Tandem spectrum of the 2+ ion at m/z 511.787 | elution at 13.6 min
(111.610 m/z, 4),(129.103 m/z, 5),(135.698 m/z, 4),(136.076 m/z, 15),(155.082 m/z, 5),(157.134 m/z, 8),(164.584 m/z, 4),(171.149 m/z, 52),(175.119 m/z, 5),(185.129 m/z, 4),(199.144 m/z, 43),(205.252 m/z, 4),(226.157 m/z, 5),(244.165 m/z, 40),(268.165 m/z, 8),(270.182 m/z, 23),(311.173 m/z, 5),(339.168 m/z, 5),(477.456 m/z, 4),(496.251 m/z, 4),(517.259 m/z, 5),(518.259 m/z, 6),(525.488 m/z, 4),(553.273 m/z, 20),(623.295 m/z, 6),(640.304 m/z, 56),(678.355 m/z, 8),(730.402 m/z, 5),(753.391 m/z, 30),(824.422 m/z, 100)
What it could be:
1. VVALSGGYTR	99%
PTMs: none
Molecular formula: C45H75N13O14
Share of listed intensity explained: 74%
Protein match: fructose-bisphosphate aldolase (CPZ25_019360, A0A4P9CCH4)
Residues: 235-244
Taxon: Eubacterium maltosivorans
Order not shown by the fragments: G7-T9
Identified fragments:
imm. Y	136.08
int(AL-CO)	157.13
a2+	171.15
y1+	175.12
int(AL)	185.13
b2+	199.14
b3+	270.18
y4+	496.25
y5+	553.27
y6+	640.30
y7+	753.39
y8+	824.42

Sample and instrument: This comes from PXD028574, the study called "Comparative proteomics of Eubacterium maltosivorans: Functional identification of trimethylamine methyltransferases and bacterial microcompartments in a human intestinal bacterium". Sample from Eubacterium maltosivorans. The sample: material: cells; medium: basal medium with 2.5 g/L peptone and 2.5 g/L yeast extract; treatment: carnitine; dose: 20 mM; time: late exponential phase. Peptides were generated by digestion with trypsin. Spectra were recorded on Orbitrap Exploris 480 using HCD fragmentation.